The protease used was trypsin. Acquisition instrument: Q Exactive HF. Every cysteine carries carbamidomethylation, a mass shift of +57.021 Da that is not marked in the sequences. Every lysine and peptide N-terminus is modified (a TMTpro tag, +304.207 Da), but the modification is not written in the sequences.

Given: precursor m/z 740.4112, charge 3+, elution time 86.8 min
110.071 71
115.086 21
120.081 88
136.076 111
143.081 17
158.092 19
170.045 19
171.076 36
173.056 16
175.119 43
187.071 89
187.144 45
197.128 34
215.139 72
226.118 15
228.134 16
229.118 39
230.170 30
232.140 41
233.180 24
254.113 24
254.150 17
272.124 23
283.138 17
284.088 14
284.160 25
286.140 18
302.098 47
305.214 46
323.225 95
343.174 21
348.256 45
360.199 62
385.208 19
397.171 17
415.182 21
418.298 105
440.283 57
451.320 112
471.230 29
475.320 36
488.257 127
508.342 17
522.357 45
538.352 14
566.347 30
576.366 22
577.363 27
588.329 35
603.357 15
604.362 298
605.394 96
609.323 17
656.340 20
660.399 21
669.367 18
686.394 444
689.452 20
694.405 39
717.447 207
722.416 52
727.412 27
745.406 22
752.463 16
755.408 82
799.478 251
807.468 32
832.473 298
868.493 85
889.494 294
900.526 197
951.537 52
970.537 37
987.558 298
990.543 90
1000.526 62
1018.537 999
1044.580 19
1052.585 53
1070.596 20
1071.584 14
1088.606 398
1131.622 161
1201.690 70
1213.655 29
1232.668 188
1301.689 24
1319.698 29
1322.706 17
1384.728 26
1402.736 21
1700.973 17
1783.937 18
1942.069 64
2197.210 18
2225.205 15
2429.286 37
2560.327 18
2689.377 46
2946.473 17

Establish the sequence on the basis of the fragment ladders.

At charge 3+, a precursor m/z of 740.4112 gives a neutral mass of 2218.212 Da.

y series, read from the C-terminus, beginning at water plus a proton (19.018):
y1 175.119: +156.101 = R
y2 232.140: +57.021 = G
y3 360.199: +128.059 = Q
y4 488.257: +128.058 = Q
y6 686.394: +198.137 = a gap consistent with V + V
y7 799.478: +113.084 = L/I
y8 900.526: +101.048 = T
y9 987.558: +87.032 = S
y10 1088.606: +101.048 = T
y11 1201.690: +113.084 = L/I
From the last y ion up to MH+: 1017.53 = a gap (residues unknown)

b ions, from the N-terminus, starting at a proton (1.007):
b1 418.298: +417.291 = L/I with the terminal +304.21
b2 475.320: +57.022 = G
b3 604.362: +129.042 = E
b4 717.447: +113.085 = L/I
b5 832.473: +115.026 = D
b6 889.494: +57.021 = G
b7 1018.537: +129.043 = E
b8 1131.622: +113.085 = L/I
b9 1232.668: +101.046 = T
b10 1319.698: +87.030 = S

Partial sequence: LGELDGELTSTL[198.137]QQGR. Leu and Ile weigh the same, so both are written L.

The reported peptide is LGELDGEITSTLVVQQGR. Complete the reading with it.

VV weighs 198.137, for the gap of 198.137.
The peptide's calculated mass is 2218.213 Da.

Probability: 99%
Peak labels: [(158.092, "y1-NH3"), (173.056, "int. DG"), (175.119, "y1"), (187.071, "int. GE"), (187.144, "int. IT-CO"), (197.128, "int. IT-H2O"), (215.139, "int. IT"), (228.134, "int. VQ"), (229.118, "int. LD"), (232.140, "y2"), (284.088, "int. DGE-H2O"), (286.140, "int. LDG"), (302.098, "int. DGE"), (305.214, "whole tag"), (343.174, "y3-NH3"), (360.199, "y3"), (415.182, "int. GELD"), (418.298, "b1"), (471.230, "y4-NH3"), (475.320, "b2"), (488.257, "y4"), (576.366, "a3"), (604.362, "b3"), (669.367, "y6-NH3"), (686.394, "y6"), (689.452, "a4"), (717.447, "b4"), (799.478, "y7"), (832.473, "b5"), (889.494, "b6"), (900.526, "y8"), (970.537, "y9-NH3"), (987.558, "y9"), (990.543, "a7"), (1000.526, "b7-H2O"), (1018.537, "b7"), (1070.596, "y10-H2O"), (1071.584, "y10-NH3"), (1088.606, "y10"), (1131.622, "b8"), (1201.690, "y11"), (1232.668, "b9"), (1301.689, "b10-H2O"), (1319.698, "b10"), (1402.736, "b11-H2O")]